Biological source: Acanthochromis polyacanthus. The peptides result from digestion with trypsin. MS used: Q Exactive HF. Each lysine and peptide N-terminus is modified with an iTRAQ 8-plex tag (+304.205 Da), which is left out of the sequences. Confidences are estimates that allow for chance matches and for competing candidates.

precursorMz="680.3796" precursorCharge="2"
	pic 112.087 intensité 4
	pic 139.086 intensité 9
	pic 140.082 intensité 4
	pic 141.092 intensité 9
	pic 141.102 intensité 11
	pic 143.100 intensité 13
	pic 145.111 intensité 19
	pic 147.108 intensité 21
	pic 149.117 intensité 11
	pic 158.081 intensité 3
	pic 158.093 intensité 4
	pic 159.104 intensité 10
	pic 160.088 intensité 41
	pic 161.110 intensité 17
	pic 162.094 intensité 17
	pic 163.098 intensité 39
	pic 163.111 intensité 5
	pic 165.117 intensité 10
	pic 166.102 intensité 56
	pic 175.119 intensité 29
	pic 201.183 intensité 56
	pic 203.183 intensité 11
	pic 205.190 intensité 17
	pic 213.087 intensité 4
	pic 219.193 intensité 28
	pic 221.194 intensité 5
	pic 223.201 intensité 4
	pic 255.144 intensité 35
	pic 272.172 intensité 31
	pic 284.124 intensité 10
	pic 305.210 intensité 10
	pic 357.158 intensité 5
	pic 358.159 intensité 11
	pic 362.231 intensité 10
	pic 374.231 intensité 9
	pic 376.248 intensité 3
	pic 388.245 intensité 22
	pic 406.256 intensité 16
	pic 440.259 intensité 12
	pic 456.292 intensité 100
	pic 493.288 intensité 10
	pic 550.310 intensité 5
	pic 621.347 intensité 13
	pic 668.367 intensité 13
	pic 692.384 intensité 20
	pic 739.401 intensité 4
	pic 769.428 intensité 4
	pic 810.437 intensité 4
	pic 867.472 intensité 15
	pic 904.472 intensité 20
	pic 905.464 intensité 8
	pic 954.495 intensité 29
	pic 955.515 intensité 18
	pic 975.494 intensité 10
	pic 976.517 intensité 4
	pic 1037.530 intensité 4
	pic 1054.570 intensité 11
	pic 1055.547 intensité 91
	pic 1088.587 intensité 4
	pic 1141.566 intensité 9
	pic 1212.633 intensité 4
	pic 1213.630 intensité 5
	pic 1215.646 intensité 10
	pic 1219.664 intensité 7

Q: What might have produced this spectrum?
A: TSGAAPDAIPR 0.99

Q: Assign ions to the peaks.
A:
- 112.087: imm R-NH3
- 158.093: y1-NH3
- 175.119: y1
- 255.144: y2-NH3
- 272.172: y2
- 284.124: int(APD)
- 305.210: tag ion
- 406.256: b1
- 456.292: y4
- 493.288: b2
- 550.310: b3
- 621.347: b4
- 668.367: y6
- 692.384: b5
- 739.401: y7
- 810.437: y8
- 867.472: y9
- 904.472: b7
- 954.495: y10
- 975.494: b8
- 1088.587: b9

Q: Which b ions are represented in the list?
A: b1, b2, b3, b4, b5, b7, b8 and b9.

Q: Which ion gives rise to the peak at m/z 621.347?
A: The peak at m/z 621.347 comes from b4, that is, the first 4 residues (TSGA), charge 1+.